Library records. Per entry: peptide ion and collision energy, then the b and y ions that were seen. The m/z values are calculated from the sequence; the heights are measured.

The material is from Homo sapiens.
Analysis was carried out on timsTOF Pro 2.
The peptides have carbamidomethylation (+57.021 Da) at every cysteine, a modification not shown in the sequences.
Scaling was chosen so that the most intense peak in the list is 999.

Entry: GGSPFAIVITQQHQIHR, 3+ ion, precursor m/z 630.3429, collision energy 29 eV
<peaks>
299.14, int 615 = b4
312.18, int 563 = y2
425.26, int 346 = y3
446.20, int 352 = b5
473.75, int 743 = y7++
517.24, int 403 = b6
524.28, int 807 = y8++
553.32, int 871 = y4
580.82, int 839 = y9++
630.35, int 999 = y10++
686.89, int 589 = y11++
690.38, int 993 = y5
722.41, int 314 = y12++
795.95, int 711 = y13++
818.44, int 166 = y6
844.47, int 666 = y14++
1047.54, int 493 = y8
1259.70, int 179 = y10
</peaks>

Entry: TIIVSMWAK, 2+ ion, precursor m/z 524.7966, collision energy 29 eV
<peaks>
218.15, int 806 = y2
404.23, int 679 = y3
514.32, int 626 = b5
622.30, int 806 = y5
721.37, int 659 = y6
834.45, int 999 = y7
</peaks>

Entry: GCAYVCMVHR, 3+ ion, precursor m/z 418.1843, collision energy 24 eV
<peaks>
401.20, int 999 = y6++
411.25, int 773 = y3
482.73, int 500 = y7++
542.29, int 599 = y4
598.26, int 786 = y9++
702.32, int 713 = y5
801.39, int 366 = y6
</peaks>

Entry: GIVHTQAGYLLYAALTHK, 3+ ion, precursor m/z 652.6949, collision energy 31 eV
<peaks>
382.71, int 801 = b8++
402.22, int 923 = y7++
498.30, int 389 = y4
569.34, int 709 = y5
577.32, int 465 = b11++
636.35, int 175 = b6
640.38, int 282 = y6
658.85, int 999 = b12++
764.40, int 572 = b8
803.44, int 549 = y7
893.49, int 618 = y16++
916.53, int 511 = y8
927.47, int 717 = b9
1040.55, int 427 = b10
1153.64, int 343 = b11
</peaks>

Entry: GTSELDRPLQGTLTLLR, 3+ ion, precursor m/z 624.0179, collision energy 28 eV
<peaks>
375.15, int 555 = b4
380.19, int 743 = b7++
401.29, int 642 = y3
488.24, int 463 = b5
502.33, int 459 = y4
549.28, int 53 = b10++
556.35, int 560 = y10++
615.42, int 420 = y5
628.32, int 420 = b12++
634.40, int 299 = y11++
691.91, int 690 = y12++
748.45, int 545 = y13++
759.36, int 647 = b7
773.49, int 999 = y7
812.97, int 488 = y14++
848.47, int 348 = b16++
856.49, int 603 = y15++
901.55, int 150 = y8
969.50, int 381 = b9
</peaks>

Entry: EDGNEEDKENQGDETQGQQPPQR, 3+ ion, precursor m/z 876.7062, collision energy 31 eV
<peaks>
400.23, int 329 = y3
469.74, int 587 = y8++
497.28, int 999 = y4
625.34, int 316 = y5
644.75, int 416 = b11++
753.40, int 466 = y6
810.42, int 346 = y7
845.82, int 608 = b15++
909.85, int 54 = b16++
938.36, int 479 = b17++
938.48, int 346 = y8
977.95, int 325 = y17++
1002.39, int 429 = b18++
1039.53, int 225 = y9
1042.47, int 504 = y18++
1066.42, int 491 = b19++
1114.94, int 337 = b20++
1168.57, int 179 = y10
1250.03, int 200 = y22++
</peaks>